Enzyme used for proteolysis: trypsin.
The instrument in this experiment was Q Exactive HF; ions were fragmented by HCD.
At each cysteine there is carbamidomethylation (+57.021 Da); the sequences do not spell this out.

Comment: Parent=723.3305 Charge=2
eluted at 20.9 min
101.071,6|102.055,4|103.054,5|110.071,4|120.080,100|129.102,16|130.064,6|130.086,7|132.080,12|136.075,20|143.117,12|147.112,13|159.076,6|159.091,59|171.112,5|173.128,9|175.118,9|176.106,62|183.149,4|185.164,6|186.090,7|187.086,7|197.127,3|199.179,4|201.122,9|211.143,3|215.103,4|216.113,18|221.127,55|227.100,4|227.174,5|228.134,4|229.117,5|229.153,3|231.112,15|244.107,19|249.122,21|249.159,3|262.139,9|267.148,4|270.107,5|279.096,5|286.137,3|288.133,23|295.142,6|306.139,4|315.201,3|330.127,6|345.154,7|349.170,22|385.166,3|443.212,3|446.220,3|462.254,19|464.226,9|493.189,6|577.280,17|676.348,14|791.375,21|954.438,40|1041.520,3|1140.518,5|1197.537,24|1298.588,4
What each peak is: 147.112 y1+ | 262.139 y2+ | 349.170 y3+ | 462.254 y4+ | 577.280 y5+ | 676.348 y6+ | 791.375 y7+ | 954.438 y8+ | 1140.518 y9+ | 1197.537 y10+ | 1298.588 y11+ | 249.122 b2+ | 129.102 y1-H2O+ | 130.086 y1-NH3+ | 231.112 b2-H2O+ | 288.133 b3-H2O+ | 221.127 a2+ | 159.076 internal-TG | 173.128 internal-LS-CO | 201.122 internal-LS | 215.103 internal-DV | 216.113 internal-GW-CO | 229.117 internal-DL | 244.107 internal-GW | 279.096 internal-YD | 330.127 internal-DVD | 345.154 internal-TGW | 443.212 internal-DVDL | 493.189 internal-YDVD | 120.080 Imm-F | 136.075 Imm-Y | 159.091 Imm-W
Hits:
1. FTGWYDVDLSDK (confidence 0.99)
Chemical formula: C67H92N14O22; Calculated monoisotopic mass: 1444.6511 Da; Bonds covered: 11 of 11; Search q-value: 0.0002; Residues whose order the peaks leave open: none